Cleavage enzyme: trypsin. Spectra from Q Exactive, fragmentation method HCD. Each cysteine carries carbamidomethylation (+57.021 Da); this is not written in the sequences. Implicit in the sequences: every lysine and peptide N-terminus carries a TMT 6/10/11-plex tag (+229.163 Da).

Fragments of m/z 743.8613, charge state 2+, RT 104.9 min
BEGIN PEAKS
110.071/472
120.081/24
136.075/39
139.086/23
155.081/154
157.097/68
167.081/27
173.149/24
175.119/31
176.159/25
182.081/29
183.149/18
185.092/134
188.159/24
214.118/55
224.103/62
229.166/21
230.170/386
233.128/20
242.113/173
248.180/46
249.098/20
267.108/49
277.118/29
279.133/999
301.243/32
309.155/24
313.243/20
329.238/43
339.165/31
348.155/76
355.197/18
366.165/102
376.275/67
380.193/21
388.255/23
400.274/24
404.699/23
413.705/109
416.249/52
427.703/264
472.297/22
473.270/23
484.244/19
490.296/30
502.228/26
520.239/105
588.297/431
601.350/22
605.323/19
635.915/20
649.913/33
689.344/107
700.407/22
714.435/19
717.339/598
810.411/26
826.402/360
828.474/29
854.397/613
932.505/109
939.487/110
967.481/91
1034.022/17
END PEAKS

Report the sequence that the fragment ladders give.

For the precursor at m/z 743.8613 in charge state 2+, the neutral mass is 1485.708 Da.

The y ladder begins at 19.018 (water plus a proton) and is read from the C-terminus:
y1 182.081: +163.063 = Y
y2 279.133: +97.052 = P
y3 366.165: +87.032 = S
y5 520.239: +154.074 = a gap that could be G + P
Beyond the last y ion, up to the whole peptide (MH+): 966.48 = a gap, not read here

Stepping through the b ions from the N-terminus, beginning from a proton (1.007):
b1 416.249: +415.242 = W with the terminal +229.16
b2 473.270: +57.021 = G
b3 588.297: +115.027 = D
b4 717.339: +129.042 = E
b5 854.397: +137.058 = H
b6 967.481: +113.084 = L/I

Combined: WGDEHL{154.074}SPY. These steps give only the mass of each gap. L is written for L/I.

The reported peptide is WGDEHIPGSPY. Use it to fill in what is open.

Gap 154.074 -> PG (154.074)
Peptide mass: 1485.709 Da (calculated).

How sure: firm, 99%
Peak labels:
110.071: immonium H
136.075: immonium Y
155.081: PG internal
157.097: SP-CO internal
167.081: SP-H2O internal
182.081: y1
185.092: SP internal
224.103: PGS-H2O internal
230.170: cleaved tag
242.113: PGS internal
249.098: EH-H2O internal
267.108: EH internal
279.133: y2
339.165: PGSP internal
348.155: y3-H2O
355.197: IPGS internal
366.165: y3
380.193: EHI internal
388.255: a1
416.249: b1
427.703: b5(2+)
473.270: b2
484.244: b6(2+)
502.228: y5-H2O
520.239: y5
588.297: b3
689.344: a4
717.339: b4
826.402: a5
854.397: b5
939.487: a6
967.481: b6